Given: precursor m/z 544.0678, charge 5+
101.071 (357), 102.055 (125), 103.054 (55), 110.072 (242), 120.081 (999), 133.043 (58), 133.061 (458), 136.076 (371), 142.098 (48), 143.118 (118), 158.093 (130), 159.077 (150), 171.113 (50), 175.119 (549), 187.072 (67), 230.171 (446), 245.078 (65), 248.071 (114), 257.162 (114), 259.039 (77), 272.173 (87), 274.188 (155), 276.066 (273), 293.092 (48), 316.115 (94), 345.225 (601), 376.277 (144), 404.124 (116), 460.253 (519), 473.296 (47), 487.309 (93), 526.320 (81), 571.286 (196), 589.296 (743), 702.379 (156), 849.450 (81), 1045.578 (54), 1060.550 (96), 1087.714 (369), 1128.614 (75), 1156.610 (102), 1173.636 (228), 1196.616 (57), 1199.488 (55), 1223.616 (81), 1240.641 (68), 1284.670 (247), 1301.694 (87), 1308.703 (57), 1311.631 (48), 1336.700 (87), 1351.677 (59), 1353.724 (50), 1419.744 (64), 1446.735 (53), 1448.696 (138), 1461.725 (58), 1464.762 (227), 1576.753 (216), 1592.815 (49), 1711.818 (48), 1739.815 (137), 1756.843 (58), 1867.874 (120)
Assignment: DC(+57.02)QLNAHK(+229.16)DHQYQFLEDAVR
How sure: 99%
Other possibilities: none found
Modified residues: carbamidomethylation on C2 and a TMT 6/10/11-plex tag on K8; Molecular formula: C114[13C]4H179N34[15N]O37S; Calculated monoisotopic mass: 2715.3026 Da; Error: -0.0 ppm; Intensity explained: 70%; Bonds covered: 14 of 19; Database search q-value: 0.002; Protein: Transcription intermediary factor 1-beta (TRIM28, Q13263); Observed mass: 2715.303 Da
Labelled peaks:
101.071 357 Imm-Q
102.055 125 Imm-E
103.054 55 n/a
110.072 242 Imm-H
120.081 999 Imm-F
133.043 58 Imm-C(cam)
133.061 458 n/a
136.076 371 Imm-Y
142.098 48 n/a
143.118 118 internal AV-CO
158.093 130 y1-NH3
159.077 150 internal DA-CO
171.113 50 internal AV
175.119 549 y1
187.072 67 internal DA
230.171 446 whole tag
245.078 65 internal ED
248.071 114 a2
257.162 114 y2-NH3
259.039 77 n/a
272.173 87 n/a
274.188 155 y2
276.066 273 b2
293.092 48 n/a
316.115 94 internal EDA
345.225 601 y3
376.277 144 n/a
404.124 116 b3
460.253 519 y4
473.296 47 internal K(+229.16)D
487.309 93 n/a
526.320 81 n/a
571.286 196 y5-H2O
589.296 743 y5
702.379 156 y6
849.450 81 y7
1045.578 54 n/a
1060.550 96 n/a
1087.714 369 n/a
1128.614 75 n/a
1156.610 102 n/a
1173.636 228 n/a
1196.616 57 b8
1199.488 55 n/a
1223.616 81 n/a
1240.641 68 n/a
1284.670 247 n/a
1301.694 87 n/a
1308.703 57 n/a
1311.631 48 b9
1336.700 87 n/a
1351.677 59 n/a
1353.724 50 n/a
1419.744 64 n/a
1446.735 53 n/a
1448.696 138 b10
1461.725 58 n/a
1464.762 227 n/a
1576.753 216 b11
1592.815 49 n/a
1711.818 48 a12
1739.815 137 b12
1756.843 58 n/a
1867.874 120 b13

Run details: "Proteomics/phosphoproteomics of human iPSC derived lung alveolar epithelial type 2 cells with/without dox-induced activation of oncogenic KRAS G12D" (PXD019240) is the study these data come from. Sampled organism(s): Homo sapiens. The sample: strain: iPSC line with NKX2-1 GFP and SFTPC tdTomato reporters; material: iPSC-derived alveolar epithelial type 2 cells; genotype: doxycycline-inducible KRAS G12D in AAVS1; extract: whole proteome; tmt mix: doxycycline vs vehicle. Digestion: trypsin. MS used: Q Exactive HF-X. Processing: isotope clusters collapsed and converted to charge 1; other peaks left as measured.